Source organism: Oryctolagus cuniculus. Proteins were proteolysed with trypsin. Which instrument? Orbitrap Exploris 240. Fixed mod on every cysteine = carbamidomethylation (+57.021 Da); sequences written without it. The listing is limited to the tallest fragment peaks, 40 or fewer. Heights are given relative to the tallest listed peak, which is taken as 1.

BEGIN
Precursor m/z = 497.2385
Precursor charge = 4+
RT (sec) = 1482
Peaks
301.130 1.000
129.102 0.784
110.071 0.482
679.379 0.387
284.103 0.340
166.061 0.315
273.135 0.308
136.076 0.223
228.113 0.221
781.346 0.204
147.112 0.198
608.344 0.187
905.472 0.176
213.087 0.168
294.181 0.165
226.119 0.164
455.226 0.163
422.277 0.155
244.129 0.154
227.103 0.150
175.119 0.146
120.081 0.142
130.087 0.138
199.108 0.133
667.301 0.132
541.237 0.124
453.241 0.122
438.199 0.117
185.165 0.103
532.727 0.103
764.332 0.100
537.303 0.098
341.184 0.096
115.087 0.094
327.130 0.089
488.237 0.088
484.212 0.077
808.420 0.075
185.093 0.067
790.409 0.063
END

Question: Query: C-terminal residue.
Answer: K, lysine.

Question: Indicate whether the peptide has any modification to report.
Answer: The answer is no.

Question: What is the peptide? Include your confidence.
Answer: YHPDKNPDNPEAADKFK
Match confidence: very strong, 99%

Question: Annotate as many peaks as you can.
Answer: Imm-H (110.071) | Imm-F (120.081) | y1-H2O (129.102) | y1-NH3 (130.087) | Imm-Y (136.076) | y1 (147.112) | internal PD-CO (185.093) | internal PE-CO (199.108) | internal PD (213.087) | internal PE (227.103) | internal DK (244.129) | a2 (273.135) | y2 (294.181) | b2 (301.130) | internal NPD (327.130) | internal PDK (341.184) | y3 (422.277) | y8 2+ (453.241) | internal PDKN (455.226) | b9-NH3 2+ (532.727) | y4 (537.303) | b9 2+ (541.237) | y5 (608.344) | internal PDKNPD (667.301) | y6 (679.379) | y7-H2O (790.409) | y7 (808.420) | y8 (905.472)

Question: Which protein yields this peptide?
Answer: DnaJ homolog subfamily C member 5 (DNAJC5, A0A5F9CSJ3), residues 42 to 58.